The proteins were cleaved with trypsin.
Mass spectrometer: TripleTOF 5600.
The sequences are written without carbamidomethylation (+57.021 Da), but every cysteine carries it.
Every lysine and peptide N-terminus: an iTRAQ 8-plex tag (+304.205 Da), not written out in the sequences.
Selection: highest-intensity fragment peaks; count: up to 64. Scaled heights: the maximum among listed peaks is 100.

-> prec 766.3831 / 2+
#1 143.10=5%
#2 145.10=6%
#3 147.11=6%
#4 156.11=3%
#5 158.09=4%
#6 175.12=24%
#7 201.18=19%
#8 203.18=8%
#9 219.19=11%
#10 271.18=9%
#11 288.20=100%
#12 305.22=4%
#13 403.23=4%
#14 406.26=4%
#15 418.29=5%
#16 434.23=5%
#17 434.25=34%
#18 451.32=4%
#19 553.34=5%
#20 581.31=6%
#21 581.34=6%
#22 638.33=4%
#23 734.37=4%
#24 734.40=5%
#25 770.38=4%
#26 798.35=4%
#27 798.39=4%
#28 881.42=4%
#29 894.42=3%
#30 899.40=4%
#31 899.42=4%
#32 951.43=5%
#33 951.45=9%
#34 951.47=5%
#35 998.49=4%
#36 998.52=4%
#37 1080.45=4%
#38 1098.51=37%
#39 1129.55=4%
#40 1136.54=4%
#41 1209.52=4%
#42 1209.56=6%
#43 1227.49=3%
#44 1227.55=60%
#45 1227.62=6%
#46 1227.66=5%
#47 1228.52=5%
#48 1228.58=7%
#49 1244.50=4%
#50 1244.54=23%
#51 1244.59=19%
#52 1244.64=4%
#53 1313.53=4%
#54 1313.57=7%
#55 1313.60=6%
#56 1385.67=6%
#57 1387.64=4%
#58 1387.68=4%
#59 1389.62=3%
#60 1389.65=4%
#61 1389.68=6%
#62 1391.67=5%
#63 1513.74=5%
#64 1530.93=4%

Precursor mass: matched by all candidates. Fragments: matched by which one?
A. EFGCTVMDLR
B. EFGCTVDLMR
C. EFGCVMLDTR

Choice A, EFGCTVMDLR. Count the b and y ions that match: 15 for A, 11 for B and 9 for C.

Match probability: 0.99
Fragment annotation:
ion	m/z
y2	288.20
y9	1098.51
b1	434.25
y1	175.12
b8	1244.54
y2-NH3	271.18
b2	581.31
y8	951.43
a4	770.38
b3	638.33
y6	734.37
b6	998.49
b7	1129.55
y1-NH3	158.09
b5-H2O	881.42
b5	899.42
y3	403.23
a1	406.26
b4	798.39
y7	894.42